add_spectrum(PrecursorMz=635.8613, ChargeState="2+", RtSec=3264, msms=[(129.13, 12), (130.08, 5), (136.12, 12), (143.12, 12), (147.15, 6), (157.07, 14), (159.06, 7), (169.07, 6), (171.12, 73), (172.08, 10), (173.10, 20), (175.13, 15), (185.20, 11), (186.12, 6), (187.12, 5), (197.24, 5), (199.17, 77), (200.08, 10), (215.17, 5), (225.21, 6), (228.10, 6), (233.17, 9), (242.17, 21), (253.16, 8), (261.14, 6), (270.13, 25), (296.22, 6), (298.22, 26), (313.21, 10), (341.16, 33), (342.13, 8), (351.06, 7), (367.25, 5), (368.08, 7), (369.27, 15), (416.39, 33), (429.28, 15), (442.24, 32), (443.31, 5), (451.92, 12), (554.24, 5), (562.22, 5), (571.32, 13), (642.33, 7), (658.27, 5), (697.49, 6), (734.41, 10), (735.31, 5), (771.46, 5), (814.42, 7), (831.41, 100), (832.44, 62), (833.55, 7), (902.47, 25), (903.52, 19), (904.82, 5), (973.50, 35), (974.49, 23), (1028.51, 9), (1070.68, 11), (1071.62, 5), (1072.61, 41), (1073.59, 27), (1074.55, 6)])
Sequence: VVVAAPYEGPLR - 0.99
PTMs: none | Molecular formula: C59H95N15O16 | Monoisotopic mass: 1269.7081 Da | Error: -0.1 ppm | Measured neutral mass: 1269.708 Da | Residues whose order the peaks leave open: G9-L11
Fragment annotation: 175.13 y1, 442.24 y4, 571.32 y5, 734.41 y6, 831.41 y7, 416.39 y7(2+), 902.47 y8, 451.92 y8(2+), 973.50 y9, 1072.61 y10, 199.17 b2, 298.22 b3, 369.27 b4, 157.07 y1-H2O, 367.25 y3-H2O, 554.24 y5-NH3, 814.42 y7-NH3, 171.12 a2, 341.16 a4, 270.13 a3 or y2-H2O, 136.12 imm(Y), 443.31 y4 M+1, 735.31 y6 M+1, 832.44 y7 M+1, 903.52 y8 M+1, 974.49 y9 M+1, 1073.59 y10 M+1

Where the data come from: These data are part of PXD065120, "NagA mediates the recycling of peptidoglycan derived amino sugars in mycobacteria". Sample species: Mycolicibacterium smegmatis. Sample conditions: material: whole cells; medium: Middlebrook 7H9; time: mid-exponential phase (OD600 0.8); genotype: nagA deletion mutant. The digestion used trypsin. Note that the instrument was Orbitrap Fusion. The fragment scans are low resolution (about ±0.5 m/z).